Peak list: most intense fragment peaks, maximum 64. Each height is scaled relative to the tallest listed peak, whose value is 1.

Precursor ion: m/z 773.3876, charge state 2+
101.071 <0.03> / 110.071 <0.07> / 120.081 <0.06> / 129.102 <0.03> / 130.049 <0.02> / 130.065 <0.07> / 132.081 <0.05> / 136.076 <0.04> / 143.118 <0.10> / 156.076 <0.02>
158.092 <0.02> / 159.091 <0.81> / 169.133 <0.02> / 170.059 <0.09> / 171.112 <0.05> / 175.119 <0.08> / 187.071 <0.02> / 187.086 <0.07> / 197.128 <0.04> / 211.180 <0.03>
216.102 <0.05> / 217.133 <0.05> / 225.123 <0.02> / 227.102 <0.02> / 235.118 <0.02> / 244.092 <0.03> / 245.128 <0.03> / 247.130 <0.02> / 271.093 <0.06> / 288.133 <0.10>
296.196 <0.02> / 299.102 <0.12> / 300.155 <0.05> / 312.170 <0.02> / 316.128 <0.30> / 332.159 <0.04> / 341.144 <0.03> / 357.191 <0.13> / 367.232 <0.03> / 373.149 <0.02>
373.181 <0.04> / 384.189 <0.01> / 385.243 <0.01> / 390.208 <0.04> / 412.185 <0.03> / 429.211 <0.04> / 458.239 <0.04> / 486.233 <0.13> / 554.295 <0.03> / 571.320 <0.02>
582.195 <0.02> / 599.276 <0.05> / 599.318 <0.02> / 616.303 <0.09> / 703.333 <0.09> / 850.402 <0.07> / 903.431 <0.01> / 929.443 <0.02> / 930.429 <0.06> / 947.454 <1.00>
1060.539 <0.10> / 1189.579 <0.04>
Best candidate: GIWELPFSPENTR (99%)
Modifications: none
Theoretical neutral mass: 1544.7623 Da
Precursor error: -1.1 ppm
Backbone bonds with an ion: 9 of 12
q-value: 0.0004
Protein match: Corticosteroid-binding globulin (Serpina6, P31211)
Species: Rattus norvegicus
Observed mass: 1544.761 Da
Matched peaks:
101.071 <0.03> unassigned / 110.071 <0.07> unassigned / 120.081 <0.06> immonium F / 129.102 <0.03> unassigned / 130.049 <0.02> unassigned / 130.065 <0.07> unassigned / 132.081 <0.05> unassigned / 136.076 <0.04> unassigned / 143.118 <0.10> a2 / 156.076 <0.02> unassigned
158.092 <0.02> y1-NH3 / 159.091 <0.81> immonium W / 169.133 <0.02> unassigned / 170.059 <0.09> unassigned / 171.112 <0.05> b2 / 175.119 <0.08> y1 / 187.071 <0.02> unassigned / 187.086 <0.07> unassigned / 197.128 <0.04> unassigned / 211.180 <0.03> unassigned
216.102 <0.05> unassigned / 217.133 <0.05> int(PF-CO) / 225.123 <0.02> unassigned / 227.102 <0.02> int(PE) / 235.118 <0.02> unassigned / 244.092 <0.03> int(EN) / 245.128 <0.03> int(PF) / 247.130 <0.02> unassigned / 271.093 <0.06> unassigned / 288.133 <0.10> int(WE-CO)
296.196 <0.02> unassigned / 299.102 <0.12> unassigned / 300.155 <0.05> unassigned / 312.170 <0.02> unassigned / 316.128 <0.30> int(WE) / 332.159 <0.04> int(PFS) / 341.144 <0.03> int(PEN) / 357.191 <0.13> b3 / 367.232 <0.03> unassigned / 373.149 <0.02> unassigned
373.181 <0.04> y3-NH3 / 384.189 <0.01> unassigned / 385.243 <0.01> unassigned / 390.208 <0.04> y3 / 412.185 <0.03> unassigned / 429.211 <0.04> int(IWE) / 458.239 <0.04> a4 / 486.233 <0.13> b4 / 554.295 <0.03> unassigned / 571.320 <0.02> a5
582.195 <0.02> unassigned / 599.276 <0.05> y5-NH3 / 599.318 <0.02> b5 / 616.303 <0.09> y5 / 703.333 <0.09> y6 / 850.402 <0.07> y7 / 903.431 <0.01> unassigned / 929.443 <0.02> y8-H2O / 930.429 <0.06> y8-NH3 / 947.454 <1.00> y8
1060.539 <0.10> y9 / 1189.579 <0.04> y10

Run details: Sample source (organism): Rattus norvegicus. The proteins underwent trypsin digestion.